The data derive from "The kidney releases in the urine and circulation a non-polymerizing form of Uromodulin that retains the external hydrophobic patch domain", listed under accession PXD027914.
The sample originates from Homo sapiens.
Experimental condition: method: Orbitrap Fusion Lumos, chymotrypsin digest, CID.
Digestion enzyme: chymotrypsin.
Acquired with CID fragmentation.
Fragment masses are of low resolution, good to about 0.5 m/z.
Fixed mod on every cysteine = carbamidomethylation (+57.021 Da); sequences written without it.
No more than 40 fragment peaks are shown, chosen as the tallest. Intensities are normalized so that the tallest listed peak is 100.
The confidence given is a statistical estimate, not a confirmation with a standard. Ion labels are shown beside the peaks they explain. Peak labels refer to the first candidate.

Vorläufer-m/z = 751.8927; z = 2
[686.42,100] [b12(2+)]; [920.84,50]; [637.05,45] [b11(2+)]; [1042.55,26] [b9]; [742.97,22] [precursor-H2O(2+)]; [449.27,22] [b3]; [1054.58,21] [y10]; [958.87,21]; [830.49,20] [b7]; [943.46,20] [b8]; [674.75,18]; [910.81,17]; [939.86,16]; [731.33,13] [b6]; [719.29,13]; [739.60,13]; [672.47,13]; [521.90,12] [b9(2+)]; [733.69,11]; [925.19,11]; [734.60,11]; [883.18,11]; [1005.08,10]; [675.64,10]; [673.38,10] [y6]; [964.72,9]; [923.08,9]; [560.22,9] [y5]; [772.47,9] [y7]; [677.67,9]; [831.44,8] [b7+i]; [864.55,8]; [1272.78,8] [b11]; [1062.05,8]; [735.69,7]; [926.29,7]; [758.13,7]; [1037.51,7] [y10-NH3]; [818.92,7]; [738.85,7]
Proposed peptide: REYPGQVLVDDVL 90%
Modified residues: none
Share of listed intensity explained: 54%
Protein match: IgGFc-binding protein (FCGBP, Q9Y6R7)
Location: 936-948
Specificity: one end was not made by the enzyme
Residues the ladder does not order: R1-Y3, P4-Q6